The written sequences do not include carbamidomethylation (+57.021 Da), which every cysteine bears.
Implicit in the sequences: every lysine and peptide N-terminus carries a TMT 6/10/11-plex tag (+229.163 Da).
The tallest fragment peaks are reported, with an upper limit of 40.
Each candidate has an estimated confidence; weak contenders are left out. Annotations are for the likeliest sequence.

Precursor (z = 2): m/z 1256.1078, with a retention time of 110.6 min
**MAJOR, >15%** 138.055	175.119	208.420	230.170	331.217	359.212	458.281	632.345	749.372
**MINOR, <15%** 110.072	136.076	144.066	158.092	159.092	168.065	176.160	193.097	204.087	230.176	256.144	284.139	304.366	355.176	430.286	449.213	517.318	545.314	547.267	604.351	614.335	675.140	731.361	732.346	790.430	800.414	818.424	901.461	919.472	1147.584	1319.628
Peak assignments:
- 175.119: y_1 +R
- 749.372: y_6
- 359.212: b_1 +E
- 458.281: b_2 +V
- 545.314: b_3 +S
- 632.345: b_4 +S
- 818.424: b_5 +W
- 919.472: b_6 +T
- 1147.584: b_8 +VE
- 1319.628: b_10 +GD
- 158.092: y_1-NH3
- 449.213: y_4-NH3
- 732.346: y_6-NH3
- 614.335: b_4-H2O
- 800.414: b_5-H2O
- 901.461: b_6-H2O
- 331.217: a_1
- 430.286: a_2
- 517.318: a_3
- 604.351: a_4
- 790.430: a_5
- 256.144: int PW-CO
- 284.139: int PW
- 355.176: int PWA
- 136.076: Y immonium
- 159.092: W immonium
- 230.170: cleaved tag
Best hit: EVSSWTVEGDINTDPWAGYR (confidence 99%)
Formula: C109[13C]4H164N27[15N]O37
Error: +3.7 ppm
Organism: Homo sapiens
Measured neutral mass: 2510.201 Da
Order not shown by the fragments: V7-E8, G9-D10, I11-D14, P15-Y19

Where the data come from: The sample was sourced from Homo sapiens. Experimental condition: run type: fraction series; material: cells; fraction: 3. Peptides were produced with trypsin as the protease. Instrument: Q Exactive HF (fragmentation by HCD).